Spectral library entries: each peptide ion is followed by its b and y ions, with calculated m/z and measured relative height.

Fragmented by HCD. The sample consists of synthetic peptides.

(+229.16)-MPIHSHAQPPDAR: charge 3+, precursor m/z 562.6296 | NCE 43
978.475 [4] y9
891.443 [5] y8
795.438 [10] b5
754.384 [19] y7
708.406 [15] b4
683.347 [9] y6
571.348 [47] b3
566.300 [3] b8++
555.289 [33] y5
502.271 [7] b7++
466.752 [8] b6++
458.263 [21] b2
361.211 [38] b1
354.707 [10] b4++
246.156 [100] y2
175.119 [19] y1

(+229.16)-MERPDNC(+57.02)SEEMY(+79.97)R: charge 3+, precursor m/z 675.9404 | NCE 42
1168.380 [11] y8
894.306 [15] y6
858.434 [8] b5
807.274 [8] y5
804.836 [6] b11++
739.316 [28] b10++
678.232 [10] y4
674.795 [29] b9++
610.273 [11] b8++
549.189 [27] y3
490.253 [25] b2
486.742 [6] b6++
429.721 [62] b5++
418.149 [13] y2
361.211 [17] b1
323.681 [7] b3++
175.119 [100] y1

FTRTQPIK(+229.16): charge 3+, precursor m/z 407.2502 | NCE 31
634.331 [43] b5
586.413 [25] y3
536.837 [23] y7++
506.272 [5] b4
489.360 [25] y2
486.314 [7] y6++
405.224 [3] b3
376.276 [100] y1
366.195 [5] b6++
317.669 [6] b5++
293.710 [11] y3++
249.123 [2] b2

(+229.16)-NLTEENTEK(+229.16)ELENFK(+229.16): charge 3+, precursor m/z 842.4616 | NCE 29
1091.586 [25] y14++
1035.044 [75] y13++
944.999 [50] b12++
880.478 [50] b11++
855.477 [50] y10++
823.935 [100] b10++
798.456 [50] y9++
759.414 [50] b9++
683.411 [50] y7++
637.387 [50] y3
376.276 [50] y1
344.213 [25] b1

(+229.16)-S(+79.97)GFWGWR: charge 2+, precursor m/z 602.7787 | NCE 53
808.389 [3] y6
751.367 [3] y5
604.299 [8] y4
601.258 [4] b3
454.190 [3] b2
418.220 [17] y3
397.169 [8] b1
361.198 [10] y2
175.119 [100] y1

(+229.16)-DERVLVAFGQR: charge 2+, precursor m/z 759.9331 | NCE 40
1344.747 [9] b10
1216.689 [3] b9
1174.669 [3] y10
1159.667 [2] b8
1012.599 [3] b7
941.562 [3] b6
889.525 [16] y8
842.493 [3] b5
790.457 [14] y7
729.409 [3] b4
677.373 [14] y6
672.877 [7] b10++
630.341 [7] b3
608.848 [5] b9++
587.838 [100] y10++
580.337 [8] b8++
578.305 [17] y5
523.317 [23] y9++
507.267 [6] y4
506.803 [8] b7++
474.240 [9] b2
471.285 [7] b6++
421.750 [8] b5++
360.199 [7] y3
345.197 [41] b1
303.178 [3] y2
175.119 [70] y1

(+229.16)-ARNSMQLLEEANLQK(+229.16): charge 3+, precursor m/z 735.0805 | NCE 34
1401.736 [3] b10
1272.693 [4] b9
1173.668 [5] y8
1143.651 [7] b8
1060.584 [18] y7
1030.567 [13] b7
931.541 [22] y6
917.482 [13] b6
914.483 [9] b14++
850.454 [15] b13++
802.498 [31] y5
793.912 [57] b12++
789.424 [6] b5
736.890 [59] b11++
731.461 [49] y4
701.372 [100] b10++
658.383 [2] b4
636.850 [100] b9++
617.418 [39] y3
572.329 [65] b8++
515.787 [73] b7++
504.334 [79] y2
459.245 [53] b6++
395.216 [4] b5++
376.276 [64] y1
366.234 [1] y4++
329.695 [2] b4++
309.213 [4] y3++
301.207 [2] b1
286.179 [4] b3++

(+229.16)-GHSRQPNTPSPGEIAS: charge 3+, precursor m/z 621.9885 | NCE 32
879.958 [1] b15++
844.439 [18] b14++
787.897 [100] b13++
723.376 [12] b12++
646.339 [28] b10++
573.288 [1] y6
554.296 [6] b8++
503.773 [1] b7++
290.171 [1] y3
177.087 [6] y2
106.050 [2] y1

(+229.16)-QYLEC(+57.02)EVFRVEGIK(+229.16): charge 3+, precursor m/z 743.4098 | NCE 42
1151.560 [10] b7
1052.492 [24] b6
936.000 [11] y13++
926.977 [2] b13++
923.449 [13] b5
870.435 [2] b12++
854.469 [5] y12++
841.924 [4] b11++
797.927 [3] y11++
774.492 [22] y5
763.419 [43] b4
733.405 [8] y10++
727.869 [5] b9++
675.424 [31] y4
653.390 [2] y9++
634.376 [36] b3
588.869 [13] y8++
546.381 [52] y3
539.335 [5] y7++
521.292 [63] b2
489.360 [12] y2
465.800 [3] y6++
376.276 [87] y1
358.229 [100] b1
120.081 [37] F immonium

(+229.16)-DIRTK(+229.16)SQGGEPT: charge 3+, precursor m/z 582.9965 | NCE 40
765.936 [17] b10++
715.430 [1] b4
701.896 [29] y11++
701.414 [9] b9++
672.904 [4] b8++
644.393 [1] b7++
614.382 [1] b3
458.281 [5] b2
358.219 [1] b4++
345.197 [57] b1
307.695 [3] b3++
217.118 [100] y2
120.066 [4] y1

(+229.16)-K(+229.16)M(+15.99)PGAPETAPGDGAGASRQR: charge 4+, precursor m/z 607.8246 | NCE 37
1071.529 [2] y11
959.575 [4] b5
847.914 [12] y18++
813.932 [4] b12++
802.428 [10] y8
799.388 [4] y17++
770.877 [4] y16++
735.358 [27] y15++
686.832 [4] y14++
679.381 [14] b9++
674.369 [2] y6
643.863 [14] b8++
622.311 [12] y13++
593.339 [10] b7++
587.428 [4] b1
571.787 [8] y12++
536.268 [22] y11++
490.575 [4] y15+++
480.291 [18] b5++
459.231 [4] y9++
444.772 [4] b4++
401.718 [100] y8++
367.735 [4] b2++
337.688 [2] y6++
303.178 [4] y2
294.218 [8] b1++
175.119 [12] y1

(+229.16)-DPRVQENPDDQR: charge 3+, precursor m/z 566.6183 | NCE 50
1100.497 [2] y9
1001.428 [1] y8
873.370 [2] y7
744.327 [3] y6
630.284 [7] y5
534.785 [4] b7++
533.231 [2] y4
477.764 [3] b6++
442.250 [3] b2
418.204 [10] y3
413.243 [1] b5++
345.197 [100] b1
303.178 [88] y2
299.679 [4] b3++
175.119 [35] y1

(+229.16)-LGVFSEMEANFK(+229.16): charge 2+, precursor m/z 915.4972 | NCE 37
1487.740 [23] y11
1454.719 [10] b11
1430.719 [6] y10
1331.650 [30] y9
1307.650 [23] b10
1193.607 [22] b9
1184.582 [29] y8
1122.570 [41] b8
1097.550 [11] y7
993.528 [22] b7
968.507 [28] y6
862.487 [42] b6
837.467 [25] y5
733.445 [22] b5
708.424 [49] y4
646.413 [35] b4
637.387 [32] y3
523.344 [42] y2
499.344 [76] b3
400.276 [70] b2
376.276 [100] y1
343.254 [70] b1